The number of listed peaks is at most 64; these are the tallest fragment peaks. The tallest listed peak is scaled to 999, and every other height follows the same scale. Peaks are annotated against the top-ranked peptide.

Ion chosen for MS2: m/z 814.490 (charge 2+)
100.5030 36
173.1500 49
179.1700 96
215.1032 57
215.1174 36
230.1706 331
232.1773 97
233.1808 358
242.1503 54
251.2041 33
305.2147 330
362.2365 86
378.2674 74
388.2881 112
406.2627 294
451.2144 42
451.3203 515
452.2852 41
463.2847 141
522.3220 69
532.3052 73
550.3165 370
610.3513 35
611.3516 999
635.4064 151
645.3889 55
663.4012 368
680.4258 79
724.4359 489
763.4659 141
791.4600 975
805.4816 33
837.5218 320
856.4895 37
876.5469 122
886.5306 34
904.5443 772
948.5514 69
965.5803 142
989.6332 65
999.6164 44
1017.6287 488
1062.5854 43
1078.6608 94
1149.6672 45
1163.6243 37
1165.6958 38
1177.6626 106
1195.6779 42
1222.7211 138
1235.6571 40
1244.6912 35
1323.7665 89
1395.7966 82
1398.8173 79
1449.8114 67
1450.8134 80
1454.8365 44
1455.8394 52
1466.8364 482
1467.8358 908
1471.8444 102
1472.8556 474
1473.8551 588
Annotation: 451.3203 -> y1 +K[TMTpro], 611.3516 -> y2 +C[Carbamidomethyl], 724.4359 -> y3 +I, 837.5218 -> y4 +L, 965.5803 -> y5 +Q, 1078.6608 -> y6 +L, 1165.6958 -> y7 +S, 1222.7211 -> y8 +G, 406.2627 -> b1 +[TMTpro]-T, 463.2847 -> b2 +G, 550.3165 -> b3 +S, 663.4012 -> b4 +L, 791.4600 -> b5 +Q, 904.5443 -> b6 +L, 1017.6287 -> b7 +I, 1177.6626 -> b8 +C[Carbamidomethyl], 948.5514 -> y5-NH3, 532.3052 -> b3-H2O, 645.3889 -> b4-H2O, 886.5306 -> b6-H2O, 999.6164 -> b7-H2O, 378.2674 -> a1, 522.3220 -> a3, 635.4064 -> a4, 763.4659 -> a5, 876.5469 -> a6, 989.6332 -> a7, 1149.6672 -> a8, 805.4816 -> precursor-H2O 2+, 242.1503 -> internal LQ, 305.2147 -> tag ion
ID: [TMTpro]-TGSLQLIC[Carbamidomethyl]K[TMTpro]
Match confidence: 0.99
Theoretical neutral mass: 1626.9624 Da; Species: Homo sapiens; Observed mass: 1626.965 Da; Order not fixed by the main ion series: none

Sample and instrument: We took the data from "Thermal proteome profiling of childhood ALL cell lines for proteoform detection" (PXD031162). The analysed material came from Homo sapiens. Protein digestion was performed with trypsin. Instrument: Q Exactive HF, HCD.